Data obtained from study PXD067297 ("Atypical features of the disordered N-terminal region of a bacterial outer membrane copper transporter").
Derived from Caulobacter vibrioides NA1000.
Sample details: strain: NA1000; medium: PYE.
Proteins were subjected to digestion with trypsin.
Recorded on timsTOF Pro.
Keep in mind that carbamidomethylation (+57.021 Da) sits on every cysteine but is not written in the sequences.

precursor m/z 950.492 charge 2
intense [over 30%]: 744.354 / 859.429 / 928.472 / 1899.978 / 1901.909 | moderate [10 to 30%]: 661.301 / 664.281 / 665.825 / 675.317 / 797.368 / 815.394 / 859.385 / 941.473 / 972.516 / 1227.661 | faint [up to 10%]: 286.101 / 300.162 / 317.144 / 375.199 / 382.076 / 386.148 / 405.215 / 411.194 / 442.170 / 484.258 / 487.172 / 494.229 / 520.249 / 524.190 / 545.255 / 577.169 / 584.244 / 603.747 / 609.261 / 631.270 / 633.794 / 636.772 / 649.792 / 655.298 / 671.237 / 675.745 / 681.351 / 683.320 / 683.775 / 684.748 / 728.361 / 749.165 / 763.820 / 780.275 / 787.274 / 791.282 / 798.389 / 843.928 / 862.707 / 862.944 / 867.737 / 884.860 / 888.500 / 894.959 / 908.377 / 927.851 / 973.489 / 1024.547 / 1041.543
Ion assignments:
m/z 375.199: y3 +AER
m/z 859.429: y8
m/z 972.516: y9 +L
m/z 1227.661: y12 +AAI
m/z 545.255: b5
m/z 744.354: b8 +GAA
m/z 815.394: b9 +A
m/z 928.472: b10 +I
m/z 1041.543: b11 +L
m/z 655.298: b7-H2O
m/z 797.368: b9-H2O
m/z 1024.547: b11-NH3
m/z 941.473: p-H2O^2
m/z 1899.978: p
m/z 317.144: int TQS
Top hit: LTQSDGAAAILPSQTAAER
Confidence in the match: fairly confident, 90%
PTMs: none | Theoretical neutral mass: 1898.9698 Da | Bonds covered: 7 of 18 | Species: Caulobacter vibrioides | Observed mass: 1898.969 Da